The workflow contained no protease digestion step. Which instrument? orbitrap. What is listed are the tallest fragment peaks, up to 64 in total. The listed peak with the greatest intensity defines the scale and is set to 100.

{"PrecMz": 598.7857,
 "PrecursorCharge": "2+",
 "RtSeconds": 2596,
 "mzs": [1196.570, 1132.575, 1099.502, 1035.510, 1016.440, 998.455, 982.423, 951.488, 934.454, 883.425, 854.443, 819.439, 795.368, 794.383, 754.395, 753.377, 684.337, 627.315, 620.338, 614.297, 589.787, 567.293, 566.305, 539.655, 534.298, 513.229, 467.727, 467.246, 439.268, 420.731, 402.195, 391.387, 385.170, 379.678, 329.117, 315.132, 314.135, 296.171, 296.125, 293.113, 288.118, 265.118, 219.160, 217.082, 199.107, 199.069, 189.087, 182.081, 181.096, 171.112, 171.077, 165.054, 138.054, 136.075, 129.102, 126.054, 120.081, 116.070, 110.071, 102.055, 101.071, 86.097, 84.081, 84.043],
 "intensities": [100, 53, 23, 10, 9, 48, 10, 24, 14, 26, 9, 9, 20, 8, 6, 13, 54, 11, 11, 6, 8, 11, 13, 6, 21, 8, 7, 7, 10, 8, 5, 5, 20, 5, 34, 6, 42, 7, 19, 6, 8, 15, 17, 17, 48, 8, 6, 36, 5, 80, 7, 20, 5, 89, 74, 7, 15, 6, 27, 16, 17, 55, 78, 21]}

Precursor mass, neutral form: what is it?
1195.557 Da, obtained as 2 × (m/z − 1.00728).

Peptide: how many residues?
A total of 11 residues.

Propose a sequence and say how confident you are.
  PTDAQGKGLM(+15.99)Y	99%

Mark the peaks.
[(84.043, "immonium Q-NH3"), (84.081, "immonium K-NH3"), (86.097, "immonium L/I"), (101.071, "immonium Q"), (136.075, "immonium Y"), (171.112, "a2"), (181.096, "b2-H2O"), (182.081, "y1"), (189.087, "int. TD-CO"), (199.069, "int. TD-H2O"), (199.107, "b2"), (217.082, "int. TD"), (265.118, "y2-CH4SO"), (288.118, "int. TDA"), (296.125, "b3-H2O"), (314.135, "b3"), (329.117, "y2"), (385.170, "b4"), (513.229, "b5"), (620.338, "y6-CH4SO"), (627.315, "y5"), (684.337, "y6"), (795.368, "y7-NH3"), (819.439, "y8-CH4SO"), (883.425, "y8"), (934.454, "y9-CH4SO"), (951.488, "b10-CH4SO"), (998.455, "y9"), (1035.510, "y10-CH4SO"), (1099.502, "y10")]

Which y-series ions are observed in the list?
y1, y2, y5, y6, y8, y9 and y10.